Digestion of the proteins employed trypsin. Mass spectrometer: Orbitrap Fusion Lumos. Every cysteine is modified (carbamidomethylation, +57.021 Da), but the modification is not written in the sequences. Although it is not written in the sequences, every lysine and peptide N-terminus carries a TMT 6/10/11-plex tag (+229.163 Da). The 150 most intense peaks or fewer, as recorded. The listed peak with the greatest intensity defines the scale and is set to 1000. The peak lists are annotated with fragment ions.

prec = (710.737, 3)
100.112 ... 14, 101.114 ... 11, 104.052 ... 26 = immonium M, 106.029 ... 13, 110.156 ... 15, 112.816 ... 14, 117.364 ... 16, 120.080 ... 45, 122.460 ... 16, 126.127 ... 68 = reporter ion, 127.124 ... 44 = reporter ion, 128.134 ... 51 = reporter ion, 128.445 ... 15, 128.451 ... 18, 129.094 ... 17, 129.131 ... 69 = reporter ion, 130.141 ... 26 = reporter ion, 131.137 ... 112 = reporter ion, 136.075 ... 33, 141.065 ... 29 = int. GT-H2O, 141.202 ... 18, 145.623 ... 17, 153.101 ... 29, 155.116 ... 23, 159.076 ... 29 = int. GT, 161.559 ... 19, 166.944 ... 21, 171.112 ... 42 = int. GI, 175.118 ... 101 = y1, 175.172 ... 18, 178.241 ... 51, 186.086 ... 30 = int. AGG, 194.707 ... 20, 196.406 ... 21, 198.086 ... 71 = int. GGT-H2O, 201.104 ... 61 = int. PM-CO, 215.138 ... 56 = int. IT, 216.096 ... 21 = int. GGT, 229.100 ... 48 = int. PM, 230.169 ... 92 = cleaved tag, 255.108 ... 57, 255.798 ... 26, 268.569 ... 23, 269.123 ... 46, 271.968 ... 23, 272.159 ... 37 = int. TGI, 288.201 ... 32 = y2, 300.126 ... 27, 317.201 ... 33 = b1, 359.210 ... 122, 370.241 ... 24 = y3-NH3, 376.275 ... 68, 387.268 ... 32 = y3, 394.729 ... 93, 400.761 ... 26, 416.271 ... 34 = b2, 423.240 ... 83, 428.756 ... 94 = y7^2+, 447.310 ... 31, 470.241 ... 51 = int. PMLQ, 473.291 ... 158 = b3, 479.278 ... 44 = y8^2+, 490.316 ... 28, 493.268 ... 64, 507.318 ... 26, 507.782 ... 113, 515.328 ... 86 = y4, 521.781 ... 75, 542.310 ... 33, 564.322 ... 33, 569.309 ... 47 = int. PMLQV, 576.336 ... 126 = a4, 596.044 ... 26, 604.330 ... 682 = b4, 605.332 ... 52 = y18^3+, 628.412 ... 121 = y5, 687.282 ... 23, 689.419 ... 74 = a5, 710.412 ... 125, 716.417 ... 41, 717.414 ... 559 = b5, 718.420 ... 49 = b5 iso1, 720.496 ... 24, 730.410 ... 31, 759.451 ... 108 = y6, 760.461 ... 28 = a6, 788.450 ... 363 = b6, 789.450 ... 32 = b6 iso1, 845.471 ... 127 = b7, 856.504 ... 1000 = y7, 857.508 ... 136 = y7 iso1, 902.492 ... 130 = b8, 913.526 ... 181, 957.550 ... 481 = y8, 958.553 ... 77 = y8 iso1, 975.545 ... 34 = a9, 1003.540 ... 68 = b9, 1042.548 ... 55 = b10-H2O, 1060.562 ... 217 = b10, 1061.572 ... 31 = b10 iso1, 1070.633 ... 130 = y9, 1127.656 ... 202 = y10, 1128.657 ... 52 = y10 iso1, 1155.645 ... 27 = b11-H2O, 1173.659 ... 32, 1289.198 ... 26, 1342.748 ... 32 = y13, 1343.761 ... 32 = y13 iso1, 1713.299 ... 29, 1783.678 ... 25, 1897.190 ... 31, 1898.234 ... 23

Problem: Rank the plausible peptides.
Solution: SVGMIAGGTGITPMLQVIR
Match confidence: 99%